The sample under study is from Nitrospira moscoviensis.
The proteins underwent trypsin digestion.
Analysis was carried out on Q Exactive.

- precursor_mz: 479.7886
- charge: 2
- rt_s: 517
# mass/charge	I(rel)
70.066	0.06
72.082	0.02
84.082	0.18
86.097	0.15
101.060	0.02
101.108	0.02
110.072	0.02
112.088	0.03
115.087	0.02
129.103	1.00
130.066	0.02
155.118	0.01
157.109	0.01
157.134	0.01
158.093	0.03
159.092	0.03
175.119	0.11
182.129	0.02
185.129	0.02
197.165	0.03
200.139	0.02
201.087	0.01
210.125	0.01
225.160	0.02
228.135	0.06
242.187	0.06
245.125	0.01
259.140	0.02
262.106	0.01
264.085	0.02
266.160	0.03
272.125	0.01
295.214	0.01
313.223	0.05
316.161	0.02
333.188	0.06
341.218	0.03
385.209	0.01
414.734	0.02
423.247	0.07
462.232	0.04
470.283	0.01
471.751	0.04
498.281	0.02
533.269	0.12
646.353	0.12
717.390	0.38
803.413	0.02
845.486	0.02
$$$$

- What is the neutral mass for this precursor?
  Evaluating 2 × (m/z − 1.00728) gives 957.563 Da.

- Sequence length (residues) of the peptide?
  It contains 9 residues.

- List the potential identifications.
  IKALAEASR
Reliability: 99%
Could also be: none close

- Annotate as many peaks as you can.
  immonium K-NH3 at 84.082, immonium L/I at 86.097, immonium K at 101.108, immonium R-NH3 at 112.088, y1-H2O+ at 157.109, internal AL-CO at 157.134, y1-NH3+ at 158.093, y1+ at 175.119, internal AL at 185.129, internal KA at 200.139, internal AE at 201.087, b2-NH3+ at 225.160, b2+ at 242.187, y2-NH3+ at 245.125, internal AEA at 272.125, b3-H2O+ at 295.214, b3+ at 313.223, y3-NH3+ at 316.161, y3+ at 333.188, internal ALAE at 385.209, y8-NH3++ at 414.734, y8++ at 423.247, y4+ at 462.232, y5+ at 533.269, y6+ at 646.353, y7+ at 717.390, y8+ at 845.486

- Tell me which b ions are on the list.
  b2 and b3.

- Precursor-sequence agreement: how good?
  The calculated m/z equals 479.7876; accordingly, the error equals +2.0 ppm.

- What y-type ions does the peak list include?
  y1, y3, y4, y5, y6, y7 and y8.